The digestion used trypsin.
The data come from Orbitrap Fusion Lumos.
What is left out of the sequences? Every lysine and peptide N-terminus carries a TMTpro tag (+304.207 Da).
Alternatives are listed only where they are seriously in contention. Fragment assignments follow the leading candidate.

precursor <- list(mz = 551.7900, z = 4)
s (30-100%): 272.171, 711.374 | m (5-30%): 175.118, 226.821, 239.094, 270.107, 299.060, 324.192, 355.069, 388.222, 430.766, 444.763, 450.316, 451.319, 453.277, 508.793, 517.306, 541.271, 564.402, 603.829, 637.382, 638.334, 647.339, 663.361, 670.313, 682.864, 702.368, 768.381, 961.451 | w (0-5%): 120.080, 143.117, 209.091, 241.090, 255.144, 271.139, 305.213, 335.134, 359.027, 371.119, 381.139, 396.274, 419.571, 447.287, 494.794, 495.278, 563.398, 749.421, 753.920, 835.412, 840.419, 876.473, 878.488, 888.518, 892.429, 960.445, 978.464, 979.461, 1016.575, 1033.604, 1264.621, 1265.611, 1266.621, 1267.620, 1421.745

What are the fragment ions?
175.118 -> y1, 255.144 -> y2-NH3, 270.107 -> internal PGD, 271.139 -> y5 2+, 272.171 -> y2, 305.213 -> intact tag, 324.192 -> b3 2+, 388.222 -> b4 2+, 444.763 -> b5 2+, 508.793 -> b6 2+, 541.271 -> y5, 603.829 -> b7 2+, 638.334 -> b8-H2O 2+, 647.339 -> b8 2+, 670.313 -> y6, 682.864 -> b9 2+, 702.368 -> b10-H2O 2+, 711.374 -> b10 2+, 840.419 -> y8, 888.518 -> b5, 1016.575 -> b6, 1421.745 -> b10

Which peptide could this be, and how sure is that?
1. RADQIQW(+3.99)SAGIEPGDPR (confidence 90%)

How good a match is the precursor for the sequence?
The deviation from the calculated m/z of 551.7899 is +0.1 ppm.

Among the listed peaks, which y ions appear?
y1, y2, y5, y6 and y8.